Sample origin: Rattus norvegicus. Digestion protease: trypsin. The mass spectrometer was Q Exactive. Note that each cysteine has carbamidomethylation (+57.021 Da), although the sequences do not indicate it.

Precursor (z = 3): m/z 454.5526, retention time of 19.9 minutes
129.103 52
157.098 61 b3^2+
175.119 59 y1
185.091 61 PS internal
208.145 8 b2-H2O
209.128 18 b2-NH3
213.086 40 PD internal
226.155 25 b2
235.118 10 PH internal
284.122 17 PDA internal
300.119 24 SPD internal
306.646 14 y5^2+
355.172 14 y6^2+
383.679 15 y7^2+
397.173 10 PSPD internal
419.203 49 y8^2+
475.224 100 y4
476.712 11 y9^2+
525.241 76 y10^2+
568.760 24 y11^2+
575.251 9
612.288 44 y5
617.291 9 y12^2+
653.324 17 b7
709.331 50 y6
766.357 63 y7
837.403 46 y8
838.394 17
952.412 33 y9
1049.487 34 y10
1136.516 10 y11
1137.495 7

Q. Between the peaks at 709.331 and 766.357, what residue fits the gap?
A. Gap 57.026: glycine (G), residue mass 57.021.

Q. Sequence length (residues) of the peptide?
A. 13 residues.

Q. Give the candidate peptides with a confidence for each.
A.
1) KPSPDAGPHGQDR [99%]

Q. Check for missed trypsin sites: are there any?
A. No missed cleavages.

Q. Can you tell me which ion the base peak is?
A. That peak, m/z 475.224, is y4: the last 4 residues (GQDR), charge 1+.

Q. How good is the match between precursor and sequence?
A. Theory gives m/z 454.5567; the error is then -9.1 ppm.